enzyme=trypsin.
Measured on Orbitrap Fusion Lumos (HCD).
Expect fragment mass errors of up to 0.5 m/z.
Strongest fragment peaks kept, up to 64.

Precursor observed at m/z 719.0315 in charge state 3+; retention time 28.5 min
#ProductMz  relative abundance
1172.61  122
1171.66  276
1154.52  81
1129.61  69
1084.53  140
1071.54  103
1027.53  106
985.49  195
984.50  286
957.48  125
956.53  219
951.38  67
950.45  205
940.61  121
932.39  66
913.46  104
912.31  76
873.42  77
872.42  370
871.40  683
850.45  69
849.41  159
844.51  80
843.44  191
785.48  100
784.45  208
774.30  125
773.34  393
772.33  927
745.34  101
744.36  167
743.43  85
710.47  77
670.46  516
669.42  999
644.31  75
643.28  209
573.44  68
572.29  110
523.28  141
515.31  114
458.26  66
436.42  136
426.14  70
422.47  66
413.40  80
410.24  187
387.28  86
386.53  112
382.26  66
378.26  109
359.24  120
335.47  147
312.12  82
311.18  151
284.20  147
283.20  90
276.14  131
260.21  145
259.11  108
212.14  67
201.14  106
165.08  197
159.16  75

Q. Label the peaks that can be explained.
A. 260.21 -> y2+ +LK, 359.24 -> y3+ +V, 515.31 -> y5+ +GV, 572.29 -> y6+ +G, 669.42 -> y7+ +P, 335.47 -> y7++, 784.45 -> y8+ +D, 913.46 -> y9+ +E, 1027.53 -> y10+ +N, 1084.53 -> y11+ +G, 1171.66 -> y12+ +S, 643.28 -> b5+, 772.33 -> b6+ +E, 871.40 -> b7+ +V, 436.42 -> b7++, 984.50 -> b8+ +I, 1071.54 -> b9+ +S, 1154.52 -> y12-NH3+, 843.44 -> a7+, 956.53 -> a8+, 849.41 -> b16++ or y17++, 159.16 -> imm(W), 644.31 -> b5+ isotope, 670.46 -> y7+ isotope, 773.34 -> b6+ isotope, 785.48 -> y8+ isotope, 872.42 -> b7+ isotope, 985.49 -> b8+ isotope, 1172.61 -> y12+ isotope

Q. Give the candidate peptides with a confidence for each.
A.
1. DRWGQEVISGNEDPGGVVLK (99%)

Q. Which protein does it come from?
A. Epithelial discoidin domain-containing receptor 1 (Ddr1, Q03146), residues 135 to 154.